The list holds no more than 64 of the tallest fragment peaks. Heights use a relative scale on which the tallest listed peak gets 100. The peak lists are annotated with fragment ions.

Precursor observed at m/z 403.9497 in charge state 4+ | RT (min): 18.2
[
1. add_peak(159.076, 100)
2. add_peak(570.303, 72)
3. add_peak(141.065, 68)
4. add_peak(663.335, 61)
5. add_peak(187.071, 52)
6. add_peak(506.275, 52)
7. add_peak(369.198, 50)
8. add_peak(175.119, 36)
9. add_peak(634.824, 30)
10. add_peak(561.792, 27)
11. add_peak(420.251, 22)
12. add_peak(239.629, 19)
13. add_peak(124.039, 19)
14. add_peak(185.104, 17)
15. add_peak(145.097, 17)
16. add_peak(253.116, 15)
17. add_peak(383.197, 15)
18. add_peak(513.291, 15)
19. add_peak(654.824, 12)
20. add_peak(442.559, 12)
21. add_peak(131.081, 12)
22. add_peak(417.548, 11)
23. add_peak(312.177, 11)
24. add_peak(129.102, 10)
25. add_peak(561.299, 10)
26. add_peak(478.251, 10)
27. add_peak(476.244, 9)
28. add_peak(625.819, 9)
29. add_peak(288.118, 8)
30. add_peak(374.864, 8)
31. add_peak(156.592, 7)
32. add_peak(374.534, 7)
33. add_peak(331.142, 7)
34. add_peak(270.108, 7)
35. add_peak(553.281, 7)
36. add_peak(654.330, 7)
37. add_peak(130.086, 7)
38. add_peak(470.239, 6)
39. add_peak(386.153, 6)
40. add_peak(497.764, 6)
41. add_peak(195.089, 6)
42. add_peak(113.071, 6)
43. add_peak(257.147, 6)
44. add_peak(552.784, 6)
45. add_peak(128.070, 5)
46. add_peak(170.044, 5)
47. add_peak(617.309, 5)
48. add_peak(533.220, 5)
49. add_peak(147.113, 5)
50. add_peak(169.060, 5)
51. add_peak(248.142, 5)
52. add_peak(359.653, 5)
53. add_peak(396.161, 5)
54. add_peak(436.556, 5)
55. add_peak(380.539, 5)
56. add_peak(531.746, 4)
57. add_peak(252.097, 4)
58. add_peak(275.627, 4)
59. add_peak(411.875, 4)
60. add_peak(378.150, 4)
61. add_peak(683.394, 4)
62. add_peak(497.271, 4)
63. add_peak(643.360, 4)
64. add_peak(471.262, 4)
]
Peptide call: unknown

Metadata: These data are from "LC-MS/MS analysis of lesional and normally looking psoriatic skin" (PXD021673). The sample was prepared from Homo sapiens. Experimental condition: material: healthy skin; clinical group: healthy volunteer. The proteins were cleaved with trypsin. Precursors were fragmented using HCD; instrument: Q Exactive.